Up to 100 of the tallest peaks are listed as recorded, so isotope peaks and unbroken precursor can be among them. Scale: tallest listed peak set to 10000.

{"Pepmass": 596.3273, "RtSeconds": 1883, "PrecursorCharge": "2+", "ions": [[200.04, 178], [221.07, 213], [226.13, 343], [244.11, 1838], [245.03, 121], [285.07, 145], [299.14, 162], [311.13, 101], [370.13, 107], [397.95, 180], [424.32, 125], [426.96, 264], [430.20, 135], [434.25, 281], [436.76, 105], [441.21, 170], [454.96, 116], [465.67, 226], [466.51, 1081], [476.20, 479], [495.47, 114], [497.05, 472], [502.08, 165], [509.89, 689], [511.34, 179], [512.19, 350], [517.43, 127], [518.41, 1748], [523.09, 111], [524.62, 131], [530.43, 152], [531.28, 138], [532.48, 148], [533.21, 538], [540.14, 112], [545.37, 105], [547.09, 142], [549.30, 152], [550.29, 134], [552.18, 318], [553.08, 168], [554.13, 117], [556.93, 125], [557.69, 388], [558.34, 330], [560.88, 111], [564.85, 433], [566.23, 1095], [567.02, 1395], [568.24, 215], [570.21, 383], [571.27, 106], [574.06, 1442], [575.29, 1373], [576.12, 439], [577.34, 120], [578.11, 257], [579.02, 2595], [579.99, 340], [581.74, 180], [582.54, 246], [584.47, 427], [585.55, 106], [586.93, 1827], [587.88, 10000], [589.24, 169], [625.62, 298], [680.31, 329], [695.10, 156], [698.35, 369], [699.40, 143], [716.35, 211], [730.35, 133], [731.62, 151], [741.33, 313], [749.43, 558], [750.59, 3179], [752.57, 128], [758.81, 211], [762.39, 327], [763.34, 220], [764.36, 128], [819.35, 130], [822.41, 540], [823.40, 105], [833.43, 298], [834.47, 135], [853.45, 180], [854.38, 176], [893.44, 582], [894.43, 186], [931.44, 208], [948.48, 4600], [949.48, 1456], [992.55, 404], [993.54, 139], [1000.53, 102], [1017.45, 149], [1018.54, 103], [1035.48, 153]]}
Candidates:
* AQVAAAIHADPK (fairly high)
Molecular formula: C52H86N16O16
Monoisotopic mass: 1190.6408 Da
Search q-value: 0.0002
From protein: Cysteine desulfurase IscS (iscS, A0A1E7YX73)
Residues: 73-84
Species: Acidithiobacillus caldus
Order taken from the database: A1-Q2, I7-H8, P11-K12
Explained peaks:
948.48: b10+
244.11: y2+
949.48: b10+ 13C
893.44: y9+
822.41: y8+
992.55: y10+
512.19: b6+
226.13: y2-H2O+
680.31: y6+
762.39: b8+
833.43: b9+
931.44: b10-NH3+
894.43: y9+ 13C
993.54: y10+ 13C
834.47: b9+ 13C
823.40: y8+ 13C

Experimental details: The origin of the sample is Acidithiobacillus caldus. Reference proteome of the acidophilic sulfur-oxidising bacterium Acidithiobacillus caldus grown axenically in continuous culture, part of a biomining project studying planktonic and biofilm cells of single and mixed acidophile cultures on chalcopyrite. Conditions of this sample: strain: DSM 8584; genome: GCF_000175575.2; setting: axenic continuous culture, 38 °C; medium: Mackintosh basal salt medium with 5 mM potassium tetrathionate, pH 2.0. The proteins were cleaved with trypsin. Recorded with CID fragmentation (instrument: LTQ Orbitrap Elite). Fragment tolerance: 0.5 m/z.